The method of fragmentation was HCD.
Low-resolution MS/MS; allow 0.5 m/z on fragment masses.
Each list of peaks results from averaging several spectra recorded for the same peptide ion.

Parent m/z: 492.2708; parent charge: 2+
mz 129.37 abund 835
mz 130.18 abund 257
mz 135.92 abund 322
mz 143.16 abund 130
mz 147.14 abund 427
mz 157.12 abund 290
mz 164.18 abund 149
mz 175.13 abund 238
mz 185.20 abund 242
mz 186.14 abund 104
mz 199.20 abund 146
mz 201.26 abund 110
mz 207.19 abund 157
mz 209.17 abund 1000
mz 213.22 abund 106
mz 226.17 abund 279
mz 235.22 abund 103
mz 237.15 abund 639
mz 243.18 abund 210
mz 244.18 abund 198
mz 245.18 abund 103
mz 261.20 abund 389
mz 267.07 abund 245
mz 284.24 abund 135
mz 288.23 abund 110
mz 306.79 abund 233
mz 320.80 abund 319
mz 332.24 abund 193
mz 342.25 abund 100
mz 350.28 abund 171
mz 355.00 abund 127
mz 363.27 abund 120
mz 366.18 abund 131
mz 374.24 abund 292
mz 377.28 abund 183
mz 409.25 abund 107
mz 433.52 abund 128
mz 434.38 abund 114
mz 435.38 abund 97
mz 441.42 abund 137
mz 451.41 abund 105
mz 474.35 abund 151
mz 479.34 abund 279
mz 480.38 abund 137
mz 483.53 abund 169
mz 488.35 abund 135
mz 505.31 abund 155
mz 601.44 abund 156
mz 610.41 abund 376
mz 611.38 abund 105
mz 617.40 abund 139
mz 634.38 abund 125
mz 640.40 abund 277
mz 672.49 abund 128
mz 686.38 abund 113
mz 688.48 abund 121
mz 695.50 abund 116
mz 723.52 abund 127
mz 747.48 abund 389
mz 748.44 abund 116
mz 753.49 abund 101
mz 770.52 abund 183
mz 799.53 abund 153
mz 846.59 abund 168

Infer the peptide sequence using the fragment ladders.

With a charge of 2+, the precursor at m/z 492.2708 amounts to 982.527 Da as a neutral molecule.

y series (read from the C-terminus; start 19.018, water plus a proton):
y1 147.14: +128.12 = K/Q
y2 261.20: +114.06 = N
y3 374.24: +113.04 = L/I
y4 505.31: +131.07 = M
y5 634.38: +129.07 = E
y6 747.48: +113.10 = L/I
y7 846.59: +99.11 = V
MH+ - last y ion: 136.94 = H

We read the b series from the N-terminus, starting from a proton (1.007):
b2 237.15: +236.14 = tentatively H + V, order unknown
b3 350.28: +113.13 = L/I
b4 479.34: +129.06 = E
b5 610.41: +131.07 = M
b6 723.52: +113.11 = L/I
From the last b ion up to MH+ less water: 242.00 = tentatively E + L/I, or K/Q + N, order unknown

Sequence matched: HVIEMLNK (theoretical mass 982.527 Da). Telling L from I or K from Q takes more than these masses.

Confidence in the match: 0.99
Assigned peaks: 147.14 (y1) | 209.17 (a2) | 237.15 (b2) | 243.18 (y2-H2O) | 261.20 (y2) | 332.24 (b3-H2O) | 350.28 (b3) | 374.24 (y3) | 479.34 (b4) | 483.53 (p-H2O^2+) | 488.35 (y4-NH3) | 505.31 (y4) | 610.41 (b5) | 611.38 (b5 M+1) | 634.38 (y5) | 723.52 (b6) | 747.48 (y6) | 748.44 (y6 M+1) | 846.59 (y7)